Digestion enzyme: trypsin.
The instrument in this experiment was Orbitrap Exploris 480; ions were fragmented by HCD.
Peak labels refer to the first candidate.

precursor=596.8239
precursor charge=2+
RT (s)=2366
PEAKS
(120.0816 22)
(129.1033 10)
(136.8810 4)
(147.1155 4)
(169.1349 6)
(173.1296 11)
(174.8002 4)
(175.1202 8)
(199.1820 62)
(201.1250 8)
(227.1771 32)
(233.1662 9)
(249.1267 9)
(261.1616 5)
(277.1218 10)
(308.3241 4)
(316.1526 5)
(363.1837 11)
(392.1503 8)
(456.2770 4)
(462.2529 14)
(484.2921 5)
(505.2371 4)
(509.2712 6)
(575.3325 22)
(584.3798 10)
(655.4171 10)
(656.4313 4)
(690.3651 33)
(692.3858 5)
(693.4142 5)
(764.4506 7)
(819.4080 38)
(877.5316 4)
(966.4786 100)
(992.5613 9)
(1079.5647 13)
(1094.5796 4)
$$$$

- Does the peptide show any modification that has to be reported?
  No reportable modification.

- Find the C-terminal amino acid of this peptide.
  Arginine, written R.

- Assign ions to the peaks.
  175.12 -> y1, 363.18 -> y3, 462.25 -> y4, 575.33 -> y5, 690.37 -> y6, 819.41 -> y7, 966.48 -> y8, 1079.56 -> y9, 227.18 -> b2, 199.18 -> a2, 233.17 -> internal LF-CO, 249.13 -> internal FE-CO, 261.16 -> internal LF, 277.12 -> internal FE, 392.15 -> internal FED, 505.24 -> internal LFED, 120.08 -> F immonium

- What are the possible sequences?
  ILFEDLVMGR, 90%

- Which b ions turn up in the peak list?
  b2.

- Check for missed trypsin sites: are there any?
  No site was missed.